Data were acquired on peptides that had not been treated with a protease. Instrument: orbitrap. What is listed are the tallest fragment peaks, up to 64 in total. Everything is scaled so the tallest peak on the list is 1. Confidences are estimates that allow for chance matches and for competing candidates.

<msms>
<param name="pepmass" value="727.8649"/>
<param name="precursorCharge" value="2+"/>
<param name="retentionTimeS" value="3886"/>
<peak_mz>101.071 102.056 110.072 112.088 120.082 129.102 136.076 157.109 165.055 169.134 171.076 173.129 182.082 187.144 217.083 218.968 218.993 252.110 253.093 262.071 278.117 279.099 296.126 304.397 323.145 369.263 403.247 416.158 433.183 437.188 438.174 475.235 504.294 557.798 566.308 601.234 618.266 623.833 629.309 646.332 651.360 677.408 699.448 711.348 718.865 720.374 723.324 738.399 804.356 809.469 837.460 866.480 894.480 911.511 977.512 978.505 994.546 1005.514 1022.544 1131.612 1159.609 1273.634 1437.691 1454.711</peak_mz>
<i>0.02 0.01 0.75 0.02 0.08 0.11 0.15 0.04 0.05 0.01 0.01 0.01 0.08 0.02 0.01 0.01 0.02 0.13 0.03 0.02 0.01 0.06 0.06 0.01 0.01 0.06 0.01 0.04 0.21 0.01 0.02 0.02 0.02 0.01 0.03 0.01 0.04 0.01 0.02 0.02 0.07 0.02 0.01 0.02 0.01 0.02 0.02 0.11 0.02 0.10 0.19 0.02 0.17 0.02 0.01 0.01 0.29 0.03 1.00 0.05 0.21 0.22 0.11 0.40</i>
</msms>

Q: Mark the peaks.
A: 101.07 -> Imm-Q, 110.07 -> Imm-H, 112.09 -> Imm-R-NH3, 120.08 -> Imm-F, 136.08 -> Imm-Y, 182.08 -> y1, 252.11 -> int HN, 279.10 -> y2-NH3, 296.13 -> y2, 323.15 -> int GQH, 403.25 -> b3, 416.16 -> y3-NH3, 433.18 -> y3, 437.19 -> int GQHN, 504.29 -> b4, 601.23 -> y5-NH3, 618.27 -> y5, 651.36 -> b5, 718.87 -> precursor-H2O++, 720.37 -> b6-H2O, 738.40 -> b6, 804.36 -> y7, 809.47 -> a7, 837.46 -> b7, 894.48 -> b8, 994.55 -> a9, 1005.51 -> b9-NH3, 1022.54 -> b9, 1131.61 -> a10, 1159.61 -> b10, 1273.63 -> b11

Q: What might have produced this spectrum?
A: RVFTFSVGQHNY - almost certain

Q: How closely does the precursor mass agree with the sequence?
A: Taking 727.8624 as the calculated m/z, the error equals +3.4 ppm.

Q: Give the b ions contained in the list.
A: b3, b4, b5, b6, b7, b8, b9, b10 and b11.